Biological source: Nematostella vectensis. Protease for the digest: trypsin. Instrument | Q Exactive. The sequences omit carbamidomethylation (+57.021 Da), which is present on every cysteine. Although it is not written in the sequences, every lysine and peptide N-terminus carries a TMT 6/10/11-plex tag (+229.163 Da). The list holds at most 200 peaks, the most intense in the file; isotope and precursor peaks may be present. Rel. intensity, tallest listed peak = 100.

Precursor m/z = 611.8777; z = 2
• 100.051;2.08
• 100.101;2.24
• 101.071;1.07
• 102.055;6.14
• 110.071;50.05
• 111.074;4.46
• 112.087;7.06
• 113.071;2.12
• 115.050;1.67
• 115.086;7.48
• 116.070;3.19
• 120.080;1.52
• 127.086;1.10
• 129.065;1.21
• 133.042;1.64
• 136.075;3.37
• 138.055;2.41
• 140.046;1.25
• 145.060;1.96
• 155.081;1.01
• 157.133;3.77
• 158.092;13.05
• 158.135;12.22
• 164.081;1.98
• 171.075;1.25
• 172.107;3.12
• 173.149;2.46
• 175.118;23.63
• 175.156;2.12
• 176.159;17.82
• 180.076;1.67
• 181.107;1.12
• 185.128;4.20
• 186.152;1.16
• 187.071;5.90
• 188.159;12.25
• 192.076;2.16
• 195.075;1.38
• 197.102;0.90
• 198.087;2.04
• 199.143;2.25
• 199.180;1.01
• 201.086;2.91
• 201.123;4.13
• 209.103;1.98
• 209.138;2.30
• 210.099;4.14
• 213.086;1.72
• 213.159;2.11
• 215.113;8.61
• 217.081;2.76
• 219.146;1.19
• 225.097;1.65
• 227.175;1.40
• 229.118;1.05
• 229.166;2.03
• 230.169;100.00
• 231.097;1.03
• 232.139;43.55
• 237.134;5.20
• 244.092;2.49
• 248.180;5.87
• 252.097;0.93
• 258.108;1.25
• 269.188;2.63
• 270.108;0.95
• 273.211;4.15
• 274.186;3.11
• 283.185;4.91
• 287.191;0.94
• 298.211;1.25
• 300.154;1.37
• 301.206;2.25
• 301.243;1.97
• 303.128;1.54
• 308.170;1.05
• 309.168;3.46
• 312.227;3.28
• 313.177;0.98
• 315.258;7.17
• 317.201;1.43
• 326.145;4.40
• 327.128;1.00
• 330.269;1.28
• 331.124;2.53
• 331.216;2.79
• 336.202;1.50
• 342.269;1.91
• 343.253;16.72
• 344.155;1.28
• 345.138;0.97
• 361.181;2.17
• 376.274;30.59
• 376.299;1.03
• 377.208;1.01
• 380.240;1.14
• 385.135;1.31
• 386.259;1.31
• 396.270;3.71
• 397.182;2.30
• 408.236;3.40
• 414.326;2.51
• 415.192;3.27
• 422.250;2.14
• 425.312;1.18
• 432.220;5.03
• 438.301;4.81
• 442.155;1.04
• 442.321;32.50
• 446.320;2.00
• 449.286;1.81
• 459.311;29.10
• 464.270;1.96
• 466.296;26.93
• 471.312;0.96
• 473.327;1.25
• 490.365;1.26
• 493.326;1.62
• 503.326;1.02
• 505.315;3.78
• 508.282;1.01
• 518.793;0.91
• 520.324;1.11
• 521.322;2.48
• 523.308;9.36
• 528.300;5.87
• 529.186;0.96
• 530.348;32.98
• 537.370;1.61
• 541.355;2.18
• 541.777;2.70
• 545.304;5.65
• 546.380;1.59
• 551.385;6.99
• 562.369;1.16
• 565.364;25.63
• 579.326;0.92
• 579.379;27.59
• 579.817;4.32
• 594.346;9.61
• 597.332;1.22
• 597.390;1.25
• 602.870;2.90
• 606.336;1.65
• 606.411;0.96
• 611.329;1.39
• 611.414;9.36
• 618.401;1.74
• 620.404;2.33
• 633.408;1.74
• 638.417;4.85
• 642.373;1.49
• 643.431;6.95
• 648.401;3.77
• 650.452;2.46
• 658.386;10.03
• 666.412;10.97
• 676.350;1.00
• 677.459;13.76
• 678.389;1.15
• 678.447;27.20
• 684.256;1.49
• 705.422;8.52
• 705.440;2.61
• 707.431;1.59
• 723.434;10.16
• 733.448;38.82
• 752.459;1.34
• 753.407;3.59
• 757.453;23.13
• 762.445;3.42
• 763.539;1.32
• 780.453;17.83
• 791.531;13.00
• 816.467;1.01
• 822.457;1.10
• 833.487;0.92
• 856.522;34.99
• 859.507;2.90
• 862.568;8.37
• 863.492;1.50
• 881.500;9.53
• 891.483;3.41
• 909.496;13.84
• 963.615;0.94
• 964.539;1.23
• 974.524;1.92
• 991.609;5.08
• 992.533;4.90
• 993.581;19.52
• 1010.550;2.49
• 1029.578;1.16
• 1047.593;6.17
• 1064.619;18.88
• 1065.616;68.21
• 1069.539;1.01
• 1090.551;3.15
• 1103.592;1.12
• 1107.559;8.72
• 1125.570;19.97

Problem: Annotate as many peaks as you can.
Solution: 175.118 y(1) +R, 232.139 y(2) +G, 361.181 y(3) +E, 432.220 y(4) +A, 545.304 y(5) +L, 658.386 y(6) +L, 757.453 y(7) +V, 856.522 y(8) +V, 466.296 b(2) +HV, 565.364 b(3) +V, 678.447 b(4) +L, 791.531 b(5) +L, 396.270 b(5)^2, 862.568 b(6) +A, 991.609 b(7) +E, 158.092 y(1)-NH3, 215.113 y(2)-NH3, 344.155 y(3)-NH3, 415.192 y(4)-NH3, 438.301 a(2), 537.370 a(3), 650.452 a(4), 763.539 a(5), 963.615 a(7), 602.870 precursor-H2O^2, 258.108 internal-AEG, 298.211 internal-LLA, 312.227 internal-VVL, 425.312 internal-VVLL, 102.055 E immonium, 110.071 H immonium, 112.087 R-NH3 immonium, 230.169 whole tag, 111.074 H immonium+i

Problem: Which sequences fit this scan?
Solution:
#1 HVVLLAEGR (99%)